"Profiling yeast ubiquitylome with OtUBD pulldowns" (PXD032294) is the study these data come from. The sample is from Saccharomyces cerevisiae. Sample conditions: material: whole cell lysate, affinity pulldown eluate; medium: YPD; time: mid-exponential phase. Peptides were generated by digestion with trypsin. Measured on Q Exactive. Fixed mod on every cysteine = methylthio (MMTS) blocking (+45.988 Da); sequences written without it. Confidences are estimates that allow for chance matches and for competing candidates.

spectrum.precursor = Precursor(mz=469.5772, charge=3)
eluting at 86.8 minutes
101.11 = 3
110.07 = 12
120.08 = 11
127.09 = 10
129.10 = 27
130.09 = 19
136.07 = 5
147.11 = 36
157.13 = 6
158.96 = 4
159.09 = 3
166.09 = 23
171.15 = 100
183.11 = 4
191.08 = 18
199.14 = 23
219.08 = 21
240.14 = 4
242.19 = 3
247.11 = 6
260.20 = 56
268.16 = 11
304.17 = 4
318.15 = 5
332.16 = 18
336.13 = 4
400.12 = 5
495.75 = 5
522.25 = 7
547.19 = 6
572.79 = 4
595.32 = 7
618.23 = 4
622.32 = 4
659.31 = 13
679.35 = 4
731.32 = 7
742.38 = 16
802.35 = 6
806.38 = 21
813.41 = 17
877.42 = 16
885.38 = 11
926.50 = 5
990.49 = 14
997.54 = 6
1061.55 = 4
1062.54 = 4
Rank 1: VVM[Oxidation]ALAFHM[Oxidation]DIK
Confidence: firm
Modified residues: oxidation on M3 and oxidation on M9
Calculated monoisotopic mass: 1405.7098 Da
Mass error: -0.0 ppm
Share of listed intensity explained: 78%
Protein's organism: Saccharomyces cerevisiae
Measured neutral mass: 1405.710 Da
Assigned peaks:
101.11 = 3 [Imm-K]
110.07 = 12 [Imm-H]
120.08 = 11 [Imm-F]
127.09 = 10 [n/a]
129.10 = 27 [y1-H2O]
130.09 = 19 [y1-NH3]
136.07 = 5 [n/a]
147.11 = 36 [y1]
157.13 = 6 [n/a]
158.96 = 4 [n/a]
159.09 = 3 [n/a]
166.09 = 23 [n/a]
171.15 = 100 [a2]
183.11 = 4 [n/a]
191.08 = 18 [int. M[Oxidation]A-CO]
199.14 = 23 [b2]
219.08 = 21 [int. M[Oxidation]A]
240.14 = 4 [n/a]
242.19 = 3 [y2-H2O]
247.11 = 6 [int. VM[Oxidation]]
260.20 = 56 [y2]
268.16 = 11 [n/a]
304.17 = 4 [n/a]
318.15 = 5 [int. VM[Oxidation]A]
332.16 = 18 [int. M[Oxidation]AL]
336.13 = 4 [n/a]
400.12 = 5 [int. HM[Oxidation]D]
495.75 = 5 [y8^2]
522.25 = 7 [y4]
547.19 = 6 [int. FHM[Oxidation]D]
572.79 = 4 [n/a]
595.32 = 7 [y5-CH4SO]
618.23 = 4 [n/a]
622.32 = 4 [n/a]
659.31 = 13 [y5]
679.35 = 4 [n/a]
731.32 = 7 [n/a]
742.38 = 16 [y6-CH4SO]
802.35 = 6 [n/a]
806.38 = 21 [y6]
813.41 = 17 [y7-CH4SO]
877.42 = 16 [y7]
885.38 = 11 [n/a]
926.50 = 5 [y8-CH4SO]
990.49 = 14 [n/a]
997.54 = 6 [y9-CH4SO]
1061.55 = 4 [y9]
1062.54 = 4 [n/a]